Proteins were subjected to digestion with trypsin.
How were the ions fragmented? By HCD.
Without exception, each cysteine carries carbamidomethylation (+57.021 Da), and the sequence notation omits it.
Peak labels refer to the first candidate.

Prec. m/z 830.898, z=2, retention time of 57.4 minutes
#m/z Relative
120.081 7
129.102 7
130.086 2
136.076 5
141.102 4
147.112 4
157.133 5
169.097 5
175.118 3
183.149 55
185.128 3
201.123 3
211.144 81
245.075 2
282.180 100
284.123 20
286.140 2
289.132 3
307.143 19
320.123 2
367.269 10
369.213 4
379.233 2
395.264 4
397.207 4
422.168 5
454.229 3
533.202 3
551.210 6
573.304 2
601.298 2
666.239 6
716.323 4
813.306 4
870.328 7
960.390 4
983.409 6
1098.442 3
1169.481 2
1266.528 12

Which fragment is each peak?
120.081	imm. F
129.102	y1-H2O
130.086	y1-NH3
141.102	int(PA-CO)
147.112	y1
157.133	int(LA-CO)
169.097	int(PA)
183.149	a2
185.128	int(LA)
211.144	b2
245.075	int(DE)
282.180	b3
284.123	int(PAD)
286.140	int(DLG)
289.132	y2-H2O
307.143	y2
320.123	int(GFD)
367.269	a4
395.264	b4
397.207	int(IPAD)
422.168	y3
454.229	int(PADLG)
533.202	y4-H2O
551.210	y4
601.298	int(PADLGF)
666.239	y5
813.306	y6
870.328	y7
983.409	y8
1098.442	y9
1169.481	y10
1266.528	y11

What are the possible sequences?
- PLAIPADLGFDEDCK (0.99)